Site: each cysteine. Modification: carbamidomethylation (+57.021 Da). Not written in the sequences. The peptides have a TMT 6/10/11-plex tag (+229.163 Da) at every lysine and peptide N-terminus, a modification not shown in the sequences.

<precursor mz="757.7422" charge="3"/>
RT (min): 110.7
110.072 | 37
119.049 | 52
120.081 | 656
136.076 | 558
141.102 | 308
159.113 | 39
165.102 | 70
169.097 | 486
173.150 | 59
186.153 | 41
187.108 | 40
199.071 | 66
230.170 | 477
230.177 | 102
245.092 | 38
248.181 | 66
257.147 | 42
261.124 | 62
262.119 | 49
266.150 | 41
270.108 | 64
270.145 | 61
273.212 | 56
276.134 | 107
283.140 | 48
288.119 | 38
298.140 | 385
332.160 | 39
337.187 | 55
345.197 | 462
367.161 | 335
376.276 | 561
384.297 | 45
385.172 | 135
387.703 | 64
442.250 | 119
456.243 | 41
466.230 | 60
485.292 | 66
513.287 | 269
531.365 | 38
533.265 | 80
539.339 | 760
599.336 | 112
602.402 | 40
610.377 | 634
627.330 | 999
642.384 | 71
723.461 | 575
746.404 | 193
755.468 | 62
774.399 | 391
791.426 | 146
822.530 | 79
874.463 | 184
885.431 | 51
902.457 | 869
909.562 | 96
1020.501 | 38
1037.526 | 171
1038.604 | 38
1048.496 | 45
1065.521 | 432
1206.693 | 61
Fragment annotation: 120.081 imm F, 136.076 imm Y, 141.102 int. PA-28, 159.113 int. SV-28, 169.097 int. PA, 187.108 int. SV, 230.170 intact tag, 261.124 int. YP, 262.119 int. NF, 270.108 int. AES-18, 276.134 int. FQ, 283.140 int. PAN, 288.119 int. AES, 298.140 int. PAE, 332.160 int. YPA, 345.197 b(1), 376.276 y(1), 385.172 int. PAES, 442.250 b(2), 485.292 a(3), 513.287 b(3), 539.339 y(2), 599.336 a(4), 610.377 y(3), 627.330 b(4), 723.461 y(4), 746.404 a(5), 774.399 b(5), 822.530 y(5), 874.463 a(6), 885.431 b(6)-17, 902.457 b(6), 909.562 y(6), 1037.526 a(7), 1038.604 y(7), 1048.496 b(7)-17, 1065.521 b(7), 1206.693 y(9)
Possible peptides:
- DPANFQYPAESVLAYK: 99%
Modified residues: only the fixed ones
Precursor error: +2.6 ppm
Share of listed intensity explained: 85%
Backbone bonds with an ion: 14 of 15
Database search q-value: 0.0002
Taxon: Homo sapiens
Neutral mass: 2270.205 Da
Residues whose order the peaks leave open: P8-A9

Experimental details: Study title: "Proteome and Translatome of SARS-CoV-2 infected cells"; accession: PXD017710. The sample analysed here came from Homo sapiens. The sample: run type: fraction series; material: cells; fraction: 5. Cleavage enzyme: trypsin. The spectra come from Q Exactive HF, and fragmentation was by HCD.